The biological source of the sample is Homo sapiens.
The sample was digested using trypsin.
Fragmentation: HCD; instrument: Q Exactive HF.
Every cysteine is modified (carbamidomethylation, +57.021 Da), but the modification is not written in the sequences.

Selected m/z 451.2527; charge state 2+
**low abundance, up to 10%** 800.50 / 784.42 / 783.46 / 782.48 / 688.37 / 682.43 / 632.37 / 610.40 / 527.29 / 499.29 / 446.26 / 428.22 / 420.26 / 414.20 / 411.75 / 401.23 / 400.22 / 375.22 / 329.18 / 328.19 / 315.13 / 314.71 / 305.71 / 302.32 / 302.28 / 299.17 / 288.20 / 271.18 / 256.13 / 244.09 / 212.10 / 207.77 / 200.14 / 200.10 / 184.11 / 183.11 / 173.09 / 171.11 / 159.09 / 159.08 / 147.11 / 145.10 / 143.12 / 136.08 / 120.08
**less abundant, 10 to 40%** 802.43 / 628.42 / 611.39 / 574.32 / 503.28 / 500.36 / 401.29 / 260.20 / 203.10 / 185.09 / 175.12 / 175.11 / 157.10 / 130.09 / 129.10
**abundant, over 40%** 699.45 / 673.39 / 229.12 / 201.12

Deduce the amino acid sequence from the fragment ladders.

The precursor at m/z 451.2527 with charge 2+ has a neutral mass of 900.491 Da.

y series, read from the C-terminus, beginning at water plus a proton (19.018):
y1 147.11: +128.09 = K
y2 260.20: +113.09 = L/I
y3 375.22: +115.02 = D
y4 446.26: +71.04 = A
y5 503.28: +57.02 = G
y6 574.32: +71.04 = A
y7 673.39: +99.07 = V
y8 802.43: +129.04 = E
Difference between MH+ and the last y ion: 99.07 = V

b ladder from the N-terminus, baseline proton = 1.007:
b2 229.12: +228.11 = maybe D + L/I, or E + V, or M + P; order not shown
b3 328.19: +99.07 = V
b(n) 527.29: +199.10 = maybe A + Q; order not shown
Subtracting water and the last b ion from MH+: 356.20 = a gap that this step does not resolve

This spectrum was matched to VEVAGADLK, which has a computed mass of 900.492 Da. The ladders do not distinguish L from I.

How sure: confident, 99%
Matched peaks:
129.10,y1-H2O
130.09,y1-NH3
147.11,y1
200.10,AGA internal
201.12,a2
229.12,b2
244.09,GAD internal
260.20,y2
299.17,VAGA internal
315.13,AGAD internal
328.19,b3
375.22,y3
446.26,y4
499.29,a6
503.28,y5
527.29,b6
574.32,y6
673.39,y7
784.42,y8-H2O
802.43,y8
Probable co-eluting peptide: TTAQVLIR (2+, m/z 451.28): y1 175.12, b2 203.10, y2 288.20, y3 401.29, y4 500.36, y5 628.42, y6 699.45, y7 800.50